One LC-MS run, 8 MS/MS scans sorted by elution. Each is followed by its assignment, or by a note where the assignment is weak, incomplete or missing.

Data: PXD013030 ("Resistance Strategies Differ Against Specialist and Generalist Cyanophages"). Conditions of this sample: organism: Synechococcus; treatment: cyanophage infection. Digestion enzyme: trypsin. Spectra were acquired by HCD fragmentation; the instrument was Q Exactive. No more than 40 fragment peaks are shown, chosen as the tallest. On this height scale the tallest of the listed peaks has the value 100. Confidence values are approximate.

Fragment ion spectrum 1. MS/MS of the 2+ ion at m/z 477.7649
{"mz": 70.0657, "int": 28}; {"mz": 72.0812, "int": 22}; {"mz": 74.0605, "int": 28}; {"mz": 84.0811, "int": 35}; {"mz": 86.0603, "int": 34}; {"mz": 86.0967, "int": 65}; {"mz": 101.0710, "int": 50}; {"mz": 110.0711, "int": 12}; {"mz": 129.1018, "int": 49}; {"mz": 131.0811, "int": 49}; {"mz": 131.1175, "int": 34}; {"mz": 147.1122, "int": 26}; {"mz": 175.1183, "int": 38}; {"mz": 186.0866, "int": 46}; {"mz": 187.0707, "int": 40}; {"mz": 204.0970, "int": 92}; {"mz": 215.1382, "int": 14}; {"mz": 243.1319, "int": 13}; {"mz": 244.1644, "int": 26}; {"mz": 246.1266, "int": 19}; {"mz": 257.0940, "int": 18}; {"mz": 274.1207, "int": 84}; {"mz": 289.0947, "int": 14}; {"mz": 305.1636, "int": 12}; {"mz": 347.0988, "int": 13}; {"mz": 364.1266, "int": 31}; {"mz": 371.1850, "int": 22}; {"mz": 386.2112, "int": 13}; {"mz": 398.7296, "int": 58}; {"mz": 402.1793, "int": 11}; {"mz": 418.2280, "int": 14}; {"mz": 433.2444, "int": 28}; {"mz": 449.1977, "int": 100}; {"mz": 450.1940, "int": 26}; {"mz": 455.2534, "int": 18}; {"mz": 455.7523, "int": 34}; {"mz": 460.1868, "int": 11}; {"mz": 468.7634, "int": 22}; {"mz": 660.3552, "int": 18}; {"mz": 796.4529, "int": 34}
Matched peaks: 147.11 (y1 +K), 244.16 (y2 +P), 796.45 (y7), 398.73 (y7^2), 129.10 (y1-18), 131.08 (a1), 468.76 (prec-18^2), 70.07 (imm. P), 74.06 (imm. T), 84.08 (imm. K-17)
Proposed peptides: {"[Carbamidomethyl]-TPEKPTPK": "doubtful"}
Neutral mass: 953.515 Da

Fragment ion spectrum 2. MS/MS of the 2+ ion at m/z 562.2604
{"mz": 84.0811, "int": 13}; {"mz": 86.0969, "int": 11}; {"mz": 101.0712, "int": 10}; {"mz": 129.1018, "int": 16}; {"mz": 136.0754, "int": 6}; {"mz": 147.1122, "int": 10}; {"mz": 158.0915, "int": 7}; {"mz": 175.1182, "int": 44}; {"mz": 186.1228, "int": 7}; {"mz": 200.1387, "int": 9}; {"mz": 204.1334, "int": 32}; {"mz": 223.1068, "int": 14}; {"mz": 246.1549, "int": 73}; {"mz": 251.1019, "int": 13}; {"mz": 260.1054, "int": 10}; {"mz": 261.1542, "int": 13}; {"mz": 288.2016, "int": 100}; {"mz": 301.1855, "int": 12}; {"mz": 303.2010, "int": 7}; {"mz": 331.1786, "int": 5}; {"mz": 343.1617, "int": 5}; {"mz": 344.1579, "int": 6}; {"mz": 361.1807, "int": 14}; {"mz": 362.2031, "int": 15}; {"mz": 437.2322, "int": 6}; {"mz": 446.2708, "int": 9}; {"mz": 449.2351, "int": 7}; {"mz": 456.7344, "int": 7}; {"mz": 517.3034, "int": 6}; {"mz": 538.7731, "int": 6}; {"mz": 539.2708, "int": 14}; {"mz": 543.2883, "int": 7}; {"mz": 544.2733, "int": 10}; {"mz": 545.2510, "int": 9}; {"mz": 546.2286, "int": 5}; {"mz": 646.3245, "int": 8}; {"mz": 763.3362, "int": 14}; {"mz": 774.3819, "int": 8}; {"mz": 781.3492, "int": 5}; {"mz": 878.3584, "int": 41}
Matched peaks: 175.12 (y1 +R), 246.15 (y2 +A), 361.18 (y3 +N[Deamidated]), 763.34 (b6), 878.36 (b7 +N[Deamidated]), 158.09 (y1-17), 344.16 (y3-17), 101.07 (imm. Q), 136.08 (imm. Y)
Proposed peptides: {"ARQEYDN[Deamidated]AR": "tentative"}
Neutral mass: 1122.506 Da

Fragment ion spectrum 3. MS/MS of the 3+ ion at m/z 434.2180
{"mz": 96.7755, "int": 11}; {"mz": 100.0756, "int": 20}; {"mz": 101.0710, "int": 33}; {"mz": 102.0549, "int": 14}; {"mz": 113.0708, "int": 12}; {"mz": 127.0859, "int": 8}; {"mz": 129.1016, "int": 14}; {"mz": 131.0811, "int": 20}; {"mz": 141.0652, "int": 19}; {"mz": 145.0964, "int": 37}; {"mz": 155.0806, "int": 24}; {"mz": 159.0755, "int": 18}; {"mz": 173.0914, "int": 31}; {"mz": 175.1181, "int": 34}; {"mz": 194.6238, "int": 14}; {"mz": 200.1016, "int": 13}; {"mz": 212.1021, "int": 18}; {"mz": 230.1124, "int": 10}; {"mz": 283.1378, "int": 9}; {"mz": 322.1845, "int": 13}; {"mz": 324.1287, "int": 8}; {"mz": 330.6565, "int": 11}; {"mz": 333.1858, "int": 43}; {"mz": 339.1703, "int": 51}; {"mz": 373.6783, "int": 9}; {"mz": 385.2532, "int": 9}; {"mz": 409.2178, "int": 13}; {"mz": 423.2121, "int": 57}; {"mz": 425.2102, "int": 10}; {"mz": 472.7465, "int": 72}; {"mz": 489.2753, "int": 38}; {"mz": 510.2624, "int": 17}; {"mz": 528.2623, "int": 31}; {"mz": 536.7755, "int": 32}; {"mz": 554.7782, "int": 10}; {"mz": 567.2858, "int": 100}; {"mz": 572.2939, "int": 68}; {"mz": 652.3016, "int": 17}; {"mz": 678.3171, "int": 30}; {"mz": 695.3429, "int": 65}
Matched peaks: 175.12 (y1 +R), 333.19 (y3 +SA), 489.28 (y5 +GV), 324.13 (b3 +GEH), 212.10 (b4^2 +V), 159.08 (a2), 102.05 (imm. E)
Proposed peptides: {"GEHVTGTEGVSAR as its M+1 isotope": "leaning"}
Neutral mass: 1299.632 Da (M+1 peak)

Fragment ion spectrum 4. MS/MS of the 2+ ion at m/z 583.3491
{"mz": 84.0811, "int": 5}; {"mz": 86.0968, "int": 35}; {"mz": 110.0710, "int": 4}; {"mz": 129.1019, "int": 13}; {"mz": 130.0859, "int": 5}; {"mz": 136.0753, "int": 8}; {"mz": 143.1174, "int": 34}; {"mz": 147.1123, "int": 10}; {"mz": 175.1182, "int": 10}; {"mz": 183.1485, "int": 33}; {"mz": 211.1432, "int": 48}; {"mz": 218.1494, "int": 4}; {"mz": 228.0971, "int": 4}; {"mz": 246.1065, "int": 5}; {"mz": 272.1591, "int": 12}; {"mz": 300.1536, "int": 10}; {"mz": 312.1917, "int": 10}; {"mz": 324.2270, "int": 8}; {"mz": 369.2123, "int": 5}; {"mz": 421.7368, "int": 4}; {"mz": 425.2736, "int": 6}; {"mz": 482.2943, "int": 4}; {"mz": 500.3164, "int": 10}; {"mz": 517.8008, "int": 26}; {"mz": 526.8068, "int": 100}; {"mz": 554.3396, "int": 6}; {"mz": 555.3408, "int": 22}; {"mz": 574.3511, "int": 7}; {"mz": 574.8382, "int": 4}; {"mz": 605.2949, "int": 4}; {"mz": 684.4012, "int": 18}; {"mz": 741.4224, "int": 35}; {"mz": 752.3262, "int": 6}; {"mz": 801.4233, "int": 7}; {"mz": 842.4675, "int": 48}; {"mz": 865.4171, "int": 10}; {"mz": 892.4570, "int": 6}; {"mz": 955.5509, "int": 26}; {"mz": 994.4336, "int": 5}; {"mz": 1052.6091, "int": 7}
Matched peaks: 147.11 (y1 +K), 218.15 (y2 +A), 500.32 (y4 +PK[Carbamidomethyl]), 684.40 (y6 +PS), 741.42 (y7 +G), 842.47 (y8 +T), 421.74 (y8^2), 955.55 (y9 +L), 1052.61 (y10 +P), 526.81 (y10^2), 211.14 (b2 +IP), 324.23 (b3 +L), 425.27 (b4 +T), 482.29 (b5 +G), 129.10 (y1-18), 130.09 (y1-17), 517.80 (y10-18^2), 183.15 (a2), 574.84 (prec-17^2), 272.16 (internal LTG), 312.19 (internal PLT), 369.21 (internal PLTG), 84.08 (imm. K-17), 86.10 (imm. L/I)
Proposed peptides: {"IPLTGPSPK[Carbamidomethyl]AK": "leaning"}
Neutral mass: 1164.684 Da

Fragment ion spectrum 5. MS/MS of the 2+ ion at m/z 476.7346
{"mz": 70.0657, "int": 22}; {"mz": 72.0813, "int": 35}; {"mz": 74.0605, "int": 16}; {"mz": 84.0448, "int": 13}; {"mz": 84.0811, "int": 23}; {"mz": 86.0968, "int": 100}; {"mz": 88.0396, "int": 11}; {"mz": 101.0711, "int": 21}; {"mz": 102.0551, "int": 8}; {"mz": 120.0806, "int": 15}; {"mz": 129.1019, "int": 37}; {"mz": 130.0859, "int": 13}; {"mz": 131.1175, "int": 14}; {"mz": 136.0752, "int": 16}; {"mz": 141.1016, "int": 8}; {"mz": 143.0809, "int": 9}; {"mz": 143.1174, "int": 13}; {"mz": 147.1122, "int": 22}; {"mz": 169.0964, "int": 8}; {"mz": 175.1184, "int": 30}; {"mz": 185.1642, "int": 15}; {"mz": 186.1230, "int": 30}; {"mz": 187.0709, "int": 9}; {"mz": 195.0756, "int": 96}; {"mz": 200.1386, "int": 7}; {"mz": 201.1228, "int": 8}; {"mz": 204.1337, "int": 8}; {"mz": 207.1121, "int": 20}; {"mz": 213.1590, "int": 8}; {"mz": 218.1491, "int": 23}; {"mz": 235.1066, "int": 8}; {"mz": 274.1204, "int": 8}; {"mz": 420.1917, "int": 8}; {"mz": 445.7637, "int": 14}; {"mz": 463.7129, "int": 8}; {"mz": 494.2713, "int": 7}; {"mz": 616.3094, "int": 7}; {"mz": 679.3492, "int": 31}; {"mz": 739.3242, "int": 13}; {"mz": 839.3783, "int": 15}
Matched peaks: 175.12 (y1 +R), 494.27 (y4 +FAT), 679.35 (y6 +GQ), 839.38 (y7 +C[Carbamidomethyl]), 420.19 (y7^2), 274.12 (b2 +IC[Carbamidomethyl]), 74.06 (imm. T), 84.04 (imm. Q-17), 86.10 (imm. L/I), 101.07 (imm. Q), 120.08 (imm. F)
Proposed peptides: {"IC[Carbamidomethyl]GQFATR": "fairly confident"}
Error: -5.2 ppm | Explained intensity: 34% | Bonds covered: 4 of 7 | Neutral mass: 951.455 Da | Order not shown by the fragments: G3-Q4, F5-T7

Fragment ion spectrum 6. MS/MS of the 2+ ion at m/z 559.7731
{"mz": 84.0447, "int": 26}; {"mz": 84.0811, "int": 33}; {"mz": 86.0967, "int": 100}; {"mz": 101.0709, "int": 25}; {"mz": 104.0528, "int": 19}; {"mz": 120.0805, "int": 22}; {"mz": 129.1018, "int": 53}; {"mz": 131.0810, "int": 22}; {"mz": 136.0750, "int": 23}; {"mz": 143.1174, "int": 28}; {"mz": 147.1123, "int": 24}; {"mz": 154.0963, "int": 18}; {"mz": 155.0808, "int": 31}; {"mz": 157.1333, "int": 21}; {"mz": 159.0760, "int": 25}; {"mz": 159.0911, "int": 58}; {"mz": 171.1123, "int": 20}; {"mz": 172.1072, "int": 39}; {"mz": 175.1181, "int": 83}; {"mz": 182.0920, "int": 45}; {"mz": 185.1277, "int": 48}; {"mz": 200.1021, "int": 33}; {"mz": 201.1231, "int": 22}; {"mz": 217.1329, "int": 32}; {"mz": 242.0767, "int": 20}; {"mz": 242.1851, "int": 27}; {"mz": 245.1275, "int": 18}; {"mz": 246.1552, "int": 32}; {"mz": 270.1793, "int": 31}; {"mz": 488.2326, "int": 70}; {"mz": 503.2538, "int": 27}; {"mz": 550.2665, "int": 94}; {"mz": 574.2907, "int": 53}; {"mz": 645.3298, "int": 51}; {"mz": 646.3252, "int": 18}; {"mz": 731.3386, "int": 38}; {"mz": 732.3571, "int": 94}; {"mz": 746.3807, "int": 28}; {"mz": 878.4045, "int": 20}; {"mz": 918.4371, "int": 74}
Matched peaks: 175.12 (y1 +R), 246.16 (y2 +A), 503.25 (y4 +QE), 574.29 (y5 +A), 645.33 (y6 +A), 732.36 (y7 +S), 918.44 (y8 +W), 200.10 (b2 +QA), 182.09 (b2-18), 101.07 (a1), 172.11 (a2), 550.27 (prec-18^2), 131.08 (internal SA-28), 159.08 (internal SA), 84.04 (imm. E-18), 159.09 (imm. W)
Proposed peptides: {"QAWSAAQEAR as its M+1 isotope": "confident"}
Explained intensity: 51% | Bonds covered: 7 of 9 | Neutral mass: 1117.532 Da (M+1 peak) | Order not shown by the fragments: Q1-A2, Q7-E8

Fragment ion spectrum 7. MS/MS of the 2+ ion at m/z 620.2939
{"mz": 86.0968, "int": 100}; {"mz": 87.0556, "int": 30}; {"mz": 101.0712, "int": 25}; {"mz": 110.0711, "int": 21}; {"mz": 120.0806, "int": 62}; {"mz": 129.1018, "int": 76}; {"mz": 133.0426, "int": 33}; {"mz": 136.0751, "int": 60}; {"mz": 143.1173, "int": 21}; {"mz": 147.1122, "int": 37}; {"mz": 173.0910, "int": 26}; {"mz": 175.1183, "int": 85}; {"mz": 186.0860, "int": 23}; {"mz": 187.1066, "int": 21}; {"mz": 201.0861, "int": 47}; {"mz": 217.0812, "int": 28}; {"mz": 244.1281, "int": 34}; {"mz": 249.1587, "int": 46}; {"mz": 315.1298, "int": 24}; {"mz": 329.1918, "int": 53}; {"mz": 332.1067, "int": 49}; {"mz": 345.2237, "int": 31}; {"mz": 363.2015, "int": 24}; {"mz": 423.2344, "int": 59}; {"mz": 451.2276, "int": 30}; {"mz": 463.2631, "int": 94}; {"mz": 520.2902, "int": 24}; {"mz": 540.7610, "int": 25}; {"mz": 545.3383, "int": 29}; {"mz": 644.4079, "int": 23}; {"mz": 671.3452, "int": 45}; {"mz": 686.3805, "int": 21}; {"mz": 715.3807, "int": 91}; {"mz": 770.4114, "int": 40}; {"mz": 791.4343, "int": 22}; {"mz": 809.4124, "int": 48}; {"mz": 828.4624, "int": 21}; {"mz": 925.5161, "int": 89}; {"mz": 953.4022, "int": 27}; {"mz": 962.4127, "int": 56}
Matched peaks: 175.12 (y1 +R), 345.22 (y3 +AV), 545.34 (y5 +TV), 644.41 (y6 +V), 791.43 (y7 +M[Oxidation]), 540.76 (y9^2 +C[Carbamidomethyl]E), 133.04 (imm. C(cam))
Proposed peptides: {"SAC[Carbamidomethyl]EM[Oxidation]VTVAVR as its M+1 isotope": "fairly confident"}
Explained intensity: 15% | Bonds covered: 6 of 10 | Neutral mass: 1238.573 Da (M+1 peak) | Order not shown by the fragments: S1-A2, C3-E4, T7-V8, A9-V10

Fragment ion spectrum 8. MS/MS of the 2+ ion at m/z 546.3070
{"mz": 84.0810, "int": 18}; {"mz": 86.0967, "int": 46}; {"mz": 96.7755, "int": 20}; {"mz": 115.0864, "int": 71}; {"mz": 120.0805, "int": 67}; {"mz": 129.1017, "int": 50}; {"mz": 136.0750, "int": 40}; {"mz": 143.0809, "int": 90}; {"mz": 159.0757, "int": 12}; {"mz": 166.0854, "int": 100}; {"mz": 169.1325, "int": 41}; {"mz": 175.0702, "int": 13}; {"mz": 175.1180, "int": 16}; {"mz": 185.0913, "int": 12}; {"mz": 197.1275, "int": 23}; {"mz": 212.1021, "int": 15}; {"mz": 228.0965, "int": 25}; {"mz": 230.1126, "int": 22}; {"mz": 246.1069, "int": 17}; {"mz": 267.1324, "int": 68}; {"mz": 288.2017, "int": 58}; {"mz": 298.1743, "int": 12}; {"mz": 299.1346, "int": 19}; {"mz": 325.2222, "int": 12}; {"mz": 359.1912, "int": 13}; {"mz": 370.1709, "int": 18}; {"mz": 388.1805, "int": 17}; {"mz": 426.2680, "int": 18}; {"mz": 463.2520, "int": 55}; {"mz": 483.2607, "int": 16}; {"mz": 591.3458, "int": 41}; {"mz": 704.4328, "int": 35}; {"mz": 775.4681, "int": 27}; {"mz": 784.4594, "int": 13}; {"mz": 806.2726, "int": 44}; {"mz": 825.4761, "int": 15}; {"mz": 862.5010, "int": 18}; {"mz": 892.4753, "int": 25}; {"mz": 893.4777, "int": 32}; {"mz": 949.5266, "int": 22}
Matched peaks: -
Proposed peptides: unassigned
Neutral mass: 1090.599 Da